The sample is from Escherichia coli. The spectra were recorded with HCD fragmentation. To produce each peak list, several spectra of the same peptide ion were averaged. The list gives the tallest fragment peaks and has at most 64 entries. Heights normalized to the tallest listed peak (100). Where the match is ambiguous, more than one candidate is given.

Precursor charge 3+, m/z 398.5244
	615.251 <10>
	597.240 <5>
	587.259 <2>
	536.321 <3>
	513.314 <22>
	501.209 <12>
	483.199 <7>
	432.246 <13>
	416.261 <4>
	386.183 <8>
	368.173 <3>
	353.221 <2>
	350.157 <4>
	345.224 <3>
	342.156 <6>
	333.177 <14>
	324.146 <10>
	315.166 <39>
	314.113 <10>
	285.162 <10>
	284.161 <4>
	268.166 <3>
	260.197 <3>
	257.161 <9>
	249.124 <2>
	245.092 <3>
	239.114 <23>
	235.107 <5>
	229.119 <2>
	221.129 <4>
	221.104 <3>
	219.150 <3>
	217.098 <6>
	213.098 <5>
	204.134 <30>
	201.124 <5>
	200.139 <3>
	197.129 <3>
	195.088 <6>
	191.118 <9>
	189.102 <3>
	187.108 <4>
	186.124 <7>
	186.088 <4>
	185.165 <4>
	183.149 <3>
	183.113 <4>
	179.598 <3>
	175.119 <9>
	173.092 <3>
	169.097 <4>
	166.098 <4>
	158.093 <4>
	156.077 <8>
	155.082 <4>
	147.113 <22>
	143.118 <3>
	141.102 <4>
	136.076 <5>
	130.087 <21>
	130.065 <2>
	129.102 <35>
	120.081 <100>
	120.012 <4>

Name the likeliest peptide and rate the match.
HTFDNFVEGK [almost certain, 99%]

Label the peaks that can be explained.
120.081 imm F | 315.166 y3-H2O | 129.102 y1-H2O | 204.134 y2 | 239.114 b2 | 147.113 y1 | 130.087 y1-NH3 | 333.177 y3 | 432.246 y4 | 501.209 b4 | 615.251 b5 | 386.183 b3 | 186.124 y2-H2O | 483.199 b4-H2O | 597.240 b5-H2O | 201.124 int(VE-CO) | 221.129 int(TF-CO) | 187.108 y2-NH3 | 368.173 b3-H2O | 221.104 b2-H2O | 249.124 int(TF) | 229.119 int(VE) | 587.259 a5